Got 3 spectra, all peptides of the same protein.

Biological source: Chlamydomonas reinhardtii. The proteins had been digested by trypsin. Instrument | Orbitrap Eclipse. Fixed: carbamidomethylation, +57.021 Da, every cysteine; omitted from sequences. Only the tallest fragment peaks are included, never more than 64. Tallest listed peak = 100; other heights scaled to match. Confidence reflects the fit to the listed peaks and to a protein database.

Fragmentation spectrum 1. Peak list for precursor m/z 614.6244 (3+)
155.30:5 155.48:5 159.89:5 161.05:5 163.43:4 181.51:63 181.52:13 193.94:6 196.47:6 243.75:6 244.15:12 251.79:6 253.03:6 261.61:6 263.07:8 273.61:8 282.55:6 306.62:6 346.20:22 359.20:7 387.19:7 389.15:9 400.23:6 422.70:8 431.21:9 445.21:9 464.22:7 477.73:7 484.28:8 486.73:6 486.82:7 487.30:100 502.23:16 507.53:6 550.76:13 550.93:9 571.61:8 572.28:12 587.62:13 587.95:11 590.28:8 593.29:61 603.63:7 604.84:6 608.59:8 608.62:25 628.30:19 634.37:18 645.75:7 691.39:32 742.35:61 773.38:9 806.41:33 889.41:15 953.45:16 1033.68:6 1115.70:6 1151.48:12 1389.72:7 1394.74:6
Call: ERDLNNFM[+15.9949]DGFPSRK
Confidence in the match: almost certain
Ions assigned: 244.15 -> y(4)(2+), 263.07 -> int. M[+15.9949]D, 346.20 -> y(6)(2+), 445.21 -> b(7)(2+), 487.30 -> y(4), 550.76 -> y(9)(2+), 571.61 -> y(14)(3+), 593.29 -> precursor-CH4SO(3+), 608.62 -> precursor-H2O(3+), 628.30 -> b(5), 634.37 -> y(5), 691.39 -> y(6), 742.35 -> b(6), 806.41 -> y(7), 889.41 -> b(7), 953.45 -> y(8), 1151.48 -> b(9)

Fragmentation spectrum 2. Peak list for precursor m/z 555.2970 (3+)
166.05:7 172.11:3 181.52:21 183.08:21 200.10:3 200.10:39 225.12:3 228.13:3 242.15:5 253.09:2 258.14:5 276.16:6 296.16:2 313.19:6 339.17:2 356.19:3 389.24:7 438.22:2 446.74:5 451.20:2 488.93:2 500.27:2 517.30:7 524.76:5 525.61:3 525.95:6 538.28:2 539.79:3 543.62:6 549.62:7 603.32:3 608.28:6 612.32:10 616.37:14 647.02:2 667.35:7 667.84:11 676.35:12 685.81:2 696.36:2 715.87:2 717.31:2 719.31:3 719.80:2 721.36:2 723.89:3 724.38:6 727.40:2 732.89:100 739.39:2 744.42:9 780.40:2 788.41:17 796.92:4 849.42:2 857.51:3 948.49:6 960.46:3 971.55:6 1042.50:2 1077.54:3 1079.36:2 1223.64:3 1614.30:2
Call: AQLQDHNLQVQLEK
Confidence in the match: almost certain
Ions assigned: 172.11 -> a(2), 183.08 -> b(2)-NH3, 200.10 -> b(2), 228.13 -> int. NL, 242.15 -> int. QL, 253.09 -> int. DH, 258.14 -> y(2)-H2O, 276.16 -> y(2), 296.16 -> b(3)-NH3, 313.19 -> b(3), 356.19 -> int. NLQ, 389.24 -> y(3), 488.93 -> y(12)(3+), 500.27 -> y(4)-NH3, 517.30 -> y(4), 524.76 -> b(9)(2+), 549.62 -> precursor-NH3(3+), 603.32 -> y(10)-H2O(2+), 612.32 -> y(10)(2+), 616.37 -> y(5), 667.35 -> y(11)-H2O(2+), 667.84 -> y(11)-NH3(2+), 676.35 -> y(11)(2+), 723.89 -> y(12)-H2O(2+), 724.38 -> y(12)-NH3(2+), 727.40 -> y(6)-NH3, 732.89 -> y(12)(2+), 744.42 -> y(6), 788.41 -> y(13)-NH3(2+), 796.92 -> y(13)(2+), 857.51 -> y(7), 971.55 -> y(8), 1223.64 -> y(10)

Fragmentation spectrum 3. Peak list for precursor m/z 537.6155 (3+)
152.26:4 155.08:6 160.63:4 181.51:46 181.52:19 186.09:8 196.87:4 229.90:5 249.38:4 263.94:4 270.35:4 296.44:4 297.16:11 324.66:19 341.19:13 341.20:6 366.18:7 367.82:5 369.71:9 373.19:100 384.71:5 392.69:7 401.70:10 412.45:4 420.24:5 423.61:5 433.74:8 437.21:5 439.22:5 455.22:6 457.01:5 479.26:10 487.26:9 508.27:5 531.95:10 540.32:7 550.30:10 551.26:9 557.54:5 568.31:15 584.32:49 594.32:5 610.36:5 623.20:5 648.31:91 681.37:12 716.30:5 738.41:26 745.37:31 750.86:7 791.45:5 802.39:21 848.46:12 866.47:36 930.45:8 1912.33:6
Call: APAGASIIGAGPPGTAM[+15.9949]R
Confidence in the match: almost certain
Ions assigned: 155.08 -> int. GP, 186.09 -> int. GAG, 297.16 -> b(4), 324.66 -> y(6)(2+), 341.19 -> y(7)-CH4SO(2+), 373.19 -> y(7)(2+), 392.69 -> y(8)-H2O(2+), 401.70 -> y(8)(2+), 437.21 -> y(9)(2+), 455.22 -> b(6), 487.26 -> y(5)-CH4SO, 540.32 -> a(7), 550.30 -> b(7)-H2O, 551.26 -> y(5), 568.31 -> b(7), 584.32 -> y(6)-CH4SO, 648.31 -> y(6), 681.37 -> y(7)-CH4SO, 738.41 -> b(9), 745.37 -> y(7), 791.45 -> b(10)-H2O, 802.39 -> y(8), 848.46 -> b(11)-H2O, 866.47 -> b(11), 930.45 -> y(10)

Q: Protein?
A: Intraflagellar transport protein 74 (IFT74, Q6RCE1).

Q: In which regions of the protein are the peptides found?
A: APAGASIIGAGPPGTAMR (47-64), ERDLNNFMDGFPSRK (412-426), AQLQDHNLQVQLEK (577-590).

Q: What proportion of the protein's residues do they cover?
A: Of the 641 residues in the protein, the peptides cover 47, or 7%.